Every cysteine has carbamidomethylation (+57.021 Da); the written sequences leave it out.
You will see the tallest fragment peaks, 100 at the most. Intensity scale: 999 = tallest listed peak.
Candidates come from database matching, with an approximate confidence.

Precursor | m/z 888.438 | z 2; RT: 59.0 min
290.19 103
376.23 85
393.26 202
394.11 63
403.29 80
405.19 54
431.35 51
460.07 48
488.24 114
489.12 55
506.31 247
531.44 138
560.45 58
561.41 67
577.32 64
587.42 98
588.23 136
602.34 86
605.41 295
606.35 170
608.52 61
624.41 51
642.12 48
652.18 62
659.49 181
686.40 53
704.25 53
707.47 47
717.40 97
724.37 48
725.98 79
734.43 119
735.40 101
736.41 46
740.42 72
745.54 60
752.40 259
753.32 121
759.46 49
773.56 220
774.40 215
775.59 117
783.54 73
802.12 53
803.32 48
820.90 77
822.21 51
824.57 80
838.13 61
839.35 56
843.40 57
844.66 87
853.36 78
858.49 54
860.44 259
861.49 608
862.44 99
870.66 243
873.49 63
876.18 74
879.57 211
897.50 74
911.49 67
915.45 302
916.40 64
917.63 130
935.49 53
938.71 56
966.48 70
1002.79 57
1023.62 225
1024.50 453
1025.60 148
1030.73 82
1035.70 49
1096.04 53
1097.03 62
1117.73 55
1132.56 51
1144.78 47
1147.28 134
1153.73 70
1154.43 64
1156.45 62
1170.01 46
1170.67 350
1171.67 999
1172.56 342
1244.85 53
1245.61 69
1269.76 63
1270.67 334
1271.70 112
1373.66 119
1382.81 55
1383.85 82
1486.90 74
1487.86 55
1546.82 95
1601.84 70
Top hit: TEYLVFYSNQQLDR
Match probability: 98%
Formula: C80H118N20O26
Monoisotopic mass: 1774.8526 Da
Share of listed intensity explained: 21%
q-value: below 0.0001
Protein's organism: Cutibacterium granulosum
Matched peaks: y2 (290.19), b3-H2O (376.23), y3 (403.29), y4 (531.44), y5 (659.49), y6 (773.56), y13^2 (838.13), y7 (860.44), prec-H2O^2 (879.57), y8 (1023.62), b9 (1117.73), y9-NH3 (1153.73), y9 (1170.67), b10 (1245.61), y10 (1269.76), b11 (1373.66), y11 (1382.81), b12 (1486.90), b12+i (1487.86), b13 (1601.84)

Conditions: The sample is from Cutibacterium granulosum DSM 20700. Proteolytic enzyme: trypsin. Tandem mass spectra were obtained on Orbitrap Fusion Lumos by means of CID fragmentation. Fragment masses are of low resolution, good to about 0.5 m/z.